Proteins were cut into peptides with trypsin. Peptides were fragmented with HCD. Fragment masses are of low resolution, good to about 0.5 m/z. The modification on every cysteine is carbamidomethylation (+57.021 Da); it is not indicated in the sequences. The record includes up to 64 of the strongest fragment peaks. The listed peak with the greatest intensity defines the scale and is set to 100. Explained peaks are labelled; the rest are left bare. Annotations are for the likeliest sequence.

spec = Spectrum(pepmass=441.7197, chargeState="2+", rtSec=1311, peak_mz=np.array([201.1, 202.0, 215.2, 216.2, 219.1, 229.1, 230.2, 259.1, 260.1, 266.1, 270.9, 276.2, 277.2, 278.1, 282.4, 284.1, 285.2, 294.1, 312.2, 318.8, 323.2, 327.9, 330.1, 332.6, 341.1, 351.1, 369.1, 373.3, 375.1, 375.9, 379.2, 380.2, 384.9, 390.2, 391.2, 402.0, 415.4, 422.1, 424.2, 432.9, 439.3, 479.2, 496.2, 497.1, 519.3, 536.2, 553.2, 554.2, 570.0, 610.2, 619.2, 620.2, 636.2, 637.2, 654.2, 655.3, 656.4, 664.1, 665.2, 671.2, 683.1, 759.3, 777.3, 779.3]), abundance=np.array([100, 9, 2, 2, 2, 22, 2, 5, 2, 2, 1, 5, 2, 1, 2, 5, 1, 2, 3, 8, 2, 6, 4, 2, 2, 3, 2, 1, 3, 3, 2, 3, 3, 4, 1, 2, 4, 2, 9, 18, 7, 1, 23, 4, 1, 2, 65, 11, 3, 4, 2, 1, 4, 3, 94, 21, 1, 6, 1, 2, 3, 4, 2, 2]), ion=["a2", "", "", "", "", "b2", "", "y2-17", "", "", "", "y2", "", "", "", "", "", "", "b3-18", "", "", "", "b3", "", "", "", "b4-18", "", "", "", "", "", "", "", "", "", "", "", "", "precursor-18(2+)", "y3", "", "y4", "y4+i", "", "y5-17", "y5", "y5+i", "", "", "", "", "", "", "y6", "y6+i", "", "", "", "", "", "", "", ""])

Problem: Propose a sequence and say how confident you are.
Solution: DLTGGYTR
How sure: near certain

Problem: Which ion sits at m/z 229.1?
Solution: mz=229.1; ion=b2; description=the first 2 residues (DL), charge 1+

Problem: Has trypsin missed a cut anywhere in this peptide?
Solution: None present.

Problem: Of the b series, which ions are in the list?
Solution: b2 and b3.